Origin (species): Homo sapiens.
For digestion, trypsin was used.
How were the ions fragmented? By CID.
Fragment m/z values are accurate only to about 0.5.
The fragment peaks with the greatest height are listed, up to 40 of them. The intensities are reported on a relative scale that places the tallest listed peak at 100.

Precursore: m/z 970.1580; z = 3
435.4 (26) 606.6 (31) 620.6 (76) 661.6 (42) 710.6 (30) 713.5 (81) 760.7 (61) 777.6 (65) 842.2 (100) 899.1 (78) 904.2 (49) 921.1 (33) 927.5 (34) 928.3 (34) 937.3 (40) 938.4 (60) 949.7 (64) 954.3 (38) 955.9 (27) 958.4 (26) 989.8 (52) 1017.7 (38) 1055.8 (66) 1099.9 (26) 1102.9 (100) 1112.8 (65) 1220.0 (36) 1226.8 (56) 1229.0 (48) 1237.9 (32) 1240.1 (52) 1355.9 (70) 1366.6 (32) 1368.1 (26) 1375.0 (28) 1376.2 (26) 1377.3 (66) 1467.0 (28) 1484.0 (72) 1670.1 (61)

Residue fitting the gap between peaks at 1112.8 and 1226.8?
With a residue mass of 114.0, asparagine (N) matches the gap of 114.0.

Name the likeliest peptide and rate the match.
[TMTpro]-DQLVTQLHWQENGPTFSSTPYR
Match confidence: 0.99
Not ruled out: none in contention

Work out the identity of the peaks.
{"y3": 435.4, "y6": 710.6, "y9": 1055.8, "y10": 1112.8, "y11": 1226.8, "y12": 1355.9, "y13": 1484.0, "y14": 1670.1, "y15++": 904.2, "b3": 661.6, "b4": 760.7, "b6": 989.8, "b7": 1102.9, "b8": 1240.1, "b8++": 620.6, "b9++": 713.5, "b10++": 777.6, "b11++": 842.2, "b12++": 899.1, "b13++": 927.5, "b19++": 1237.9, "b21++": 1368.1, "y13-NH3": 1467.0, "b15-H2O++": 1017.7, "b19-H2O++": 1229.0}

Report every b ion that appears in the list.
b3, b4, b6, b7, b8, b9, b10, b11, b12, b13, b19 and b21.

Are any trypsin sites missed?
Missed cleavages: none.

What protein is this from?
Guanine nucleotide-exchange factor SEC12 (PREB, Q9HCU5), residues 225 to 246.

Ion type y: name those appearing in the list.
y3, y6, y9, y10, y11, y12, y13, y14 and y15.